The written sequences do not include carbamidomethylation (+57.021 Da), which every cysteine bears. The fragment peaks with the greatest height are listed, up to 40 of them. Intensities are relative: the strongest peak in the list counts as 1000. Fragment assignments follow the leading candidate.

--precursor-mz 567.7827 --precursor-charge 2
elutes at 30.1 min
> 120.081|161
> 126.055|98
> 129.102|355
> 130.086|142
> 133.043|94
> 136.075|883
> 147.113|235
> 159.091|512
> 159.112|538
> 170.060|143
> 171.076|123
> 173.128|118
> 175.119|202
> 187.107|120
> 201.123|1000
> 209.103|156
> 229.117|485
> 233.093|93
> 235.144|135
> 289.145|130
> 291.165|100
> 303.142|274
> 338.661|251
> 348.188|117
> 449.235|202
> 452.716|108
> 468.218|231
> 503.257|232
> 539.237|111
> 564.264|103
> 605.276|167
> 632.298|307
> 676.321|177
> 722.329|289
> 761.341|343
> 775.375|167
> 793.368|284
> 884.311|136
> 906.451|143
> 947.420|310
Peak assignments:
* 201.12 = a2
* 229.12 = b2
* 129.10 = y1-H2O
* 722.33 = y8
* 793.37 = y9
* 147.11 = y1
* 449.24 = y5
* 906.45 = y10
* 130.09 = y1-NH3
* 187.11 = y2-NH3
* 348.19 = y4
* 564.26 = y6
* 291.17 = y3
Hits:
1) DILASADTGSGK, probability 99%
Backbone bonds with an ion: 8 of 11; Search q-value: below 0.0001; Organism: Mus musculus; Measured neutral mass: 1133.551 Da; Stretches of unproven order: D1-I2, S5-A6, S10-G11

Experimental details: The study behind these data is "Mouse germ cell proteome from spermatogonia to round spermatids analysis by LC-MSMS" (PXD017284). Sample: Mus musculus. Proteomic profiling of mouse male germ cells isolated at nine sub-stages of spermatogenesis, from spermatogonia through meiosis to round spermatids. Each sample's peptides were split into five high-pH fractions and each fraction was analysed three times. Lysis in urea/thiourea/SDS buffer, DTT reduction, IAM alkylation, trypsin digestion; high-pH reversed-phase fractionation into five fractions; Ultimate 3000 nanoLC with Q Exactive HF data-dependent MS/MS. Recorded for this sample: material: male germ cells; fraction: fraction 1. Protease for the digest: trypsin. Measured on Q Exactive HF (HCD).